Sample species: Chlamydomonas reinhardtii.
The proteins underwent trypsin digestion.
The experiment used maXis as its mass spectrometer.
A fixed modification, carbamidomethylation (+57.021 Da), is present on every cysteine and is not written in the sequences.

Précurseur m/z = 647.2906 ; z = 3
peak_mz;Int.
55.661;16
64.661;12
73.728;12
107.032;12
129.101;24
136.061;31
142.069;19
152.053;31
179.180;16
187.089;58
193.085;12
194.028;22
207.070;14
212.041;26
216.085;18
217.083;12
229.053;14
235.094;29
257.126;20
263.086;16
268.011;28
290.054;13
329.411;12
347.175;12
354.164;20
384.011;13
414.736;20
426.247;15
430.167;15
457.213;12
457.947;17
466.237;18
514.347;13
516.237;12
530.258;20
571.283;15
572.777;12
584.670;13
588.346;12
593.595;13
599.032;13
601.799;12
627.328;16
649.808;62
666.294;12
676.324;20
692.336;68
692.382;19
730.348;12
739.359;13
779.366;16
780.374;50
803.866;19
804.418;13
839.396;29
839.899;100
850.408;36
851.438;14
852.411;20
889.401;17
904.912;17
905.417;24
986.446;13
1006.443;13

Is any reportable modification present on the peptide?
No, none to report.

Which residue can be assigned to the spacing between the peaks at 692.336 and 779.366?
Spacing 87.030 -> serine (S), residue mass 87.032.

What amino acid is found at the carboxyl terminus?
R, arginine.

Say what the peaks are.
466.237 y3 +YQR; 692.336 y5 +PE; 779.366 y6 +S; 850.408 y7 +A; 739.359 y13(2+); 803.866 y14(2+) +E; 839.396 y15(2+) +A; 904.912 y16(2+) +M; 263.086 b2 +MM; 730.348 y13-H2O(2+); 235.094 a2; 905.417 y16(2+)+i

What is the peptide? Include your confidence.
- MMAEQGAQDKASPEYQR (confidence 0.99)

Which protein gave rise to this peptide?
MI domain-containing protein (CHLRE_06g259800v5, A0A2K3DML4), residues 325 to 341.

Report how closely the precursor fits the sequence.
Against the calculated m/z of 647.2927, the error is -3.3 ppm.

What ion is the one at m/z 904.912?
m/z 904.912 is y16(2+): the last 16 residues (MAEQGAQDKASPEYQR), charge 2+.